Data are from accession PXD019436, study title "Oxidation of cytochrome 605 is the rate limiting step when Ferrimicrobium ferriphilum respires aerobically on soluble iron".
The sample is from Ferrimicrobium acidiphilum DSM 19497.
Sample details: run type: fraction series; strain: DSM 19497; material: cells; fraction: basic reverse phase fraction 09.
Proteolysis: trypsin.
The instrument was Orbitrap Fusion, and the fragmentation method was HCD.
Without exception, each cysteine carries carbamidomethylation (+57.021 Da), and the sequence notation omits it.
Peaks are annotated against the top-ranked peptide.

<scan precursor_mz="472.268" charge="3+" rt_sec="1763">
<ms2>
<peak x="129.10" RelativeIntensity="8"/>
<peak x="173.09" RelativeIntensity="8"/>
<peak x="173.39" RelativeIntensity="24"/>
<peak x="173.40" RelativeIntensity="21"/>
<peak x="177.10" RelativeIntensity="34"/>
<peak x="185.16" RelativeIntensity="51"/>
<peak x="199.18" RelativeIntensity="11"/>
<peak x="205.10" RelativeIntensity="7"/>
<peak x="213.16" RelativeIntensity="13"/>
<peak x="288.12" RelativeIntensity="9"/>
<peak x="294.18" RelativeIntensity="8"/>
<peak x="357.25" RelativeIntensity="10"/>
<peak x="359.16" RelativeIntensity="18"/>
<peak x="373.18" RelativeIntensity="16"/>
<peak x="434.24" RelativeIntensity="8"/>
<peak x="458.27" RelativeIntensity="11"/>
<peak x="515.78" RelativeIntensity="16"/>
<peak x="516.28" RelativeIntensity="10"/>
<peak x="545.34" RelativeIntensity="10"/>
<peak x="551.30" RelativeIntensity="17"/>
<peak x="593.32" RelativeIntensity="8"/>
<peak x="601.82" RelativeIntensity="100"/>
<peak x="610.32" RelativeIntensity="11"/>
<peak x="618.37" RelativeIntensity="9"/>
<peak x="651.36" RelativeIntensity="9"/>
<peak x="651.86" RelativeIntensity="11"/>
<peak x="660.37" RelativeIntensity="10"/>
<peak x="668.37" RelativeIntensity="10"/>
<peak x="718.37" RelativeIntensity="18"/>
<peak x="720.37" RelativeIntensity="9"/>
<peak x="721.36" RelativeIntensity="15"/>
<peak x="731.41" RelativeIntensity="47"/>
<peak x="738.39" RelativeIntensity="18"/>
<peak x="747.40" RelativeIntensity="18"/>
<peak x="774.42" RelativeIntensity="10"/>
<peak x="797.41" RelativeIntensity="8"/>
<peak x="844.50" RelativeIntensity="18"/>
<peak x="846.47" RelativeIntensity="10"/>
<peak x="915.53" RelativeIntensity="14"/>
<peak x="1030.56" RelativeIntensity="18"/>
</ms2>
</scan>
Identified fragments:
mz,ion
545.34,y4+
660.37,y5+ +D
731.41,y6+ +A
844.50,y7+ +I
915.53,y8+ +A
458.27,y8++
1030.56,y9+ +N(deam)
515.78,y9++
551.30,y10++ +A
601.82,y11++ +T
651.36,y12++ +V
213.16,b2+ +LV
593.32,y11-NH3++
185.16,a2+
173.09,int(TA)
288.12,int(TAN(deam))
359.16,int(TAN(deam)A)
Sequence: LVTAN(deam)AIADKLER
Confidence: 0.99
Competing matches: -
Molecular formula: C61H107N17O21
Bond coverage: 9 of 12
Protein: Polyribonucleotide nucleotidyltransferase (pnp, A0A0D8FYI0)
Position in protein: 276-288
Species: Ferrimicrobium acidiphilum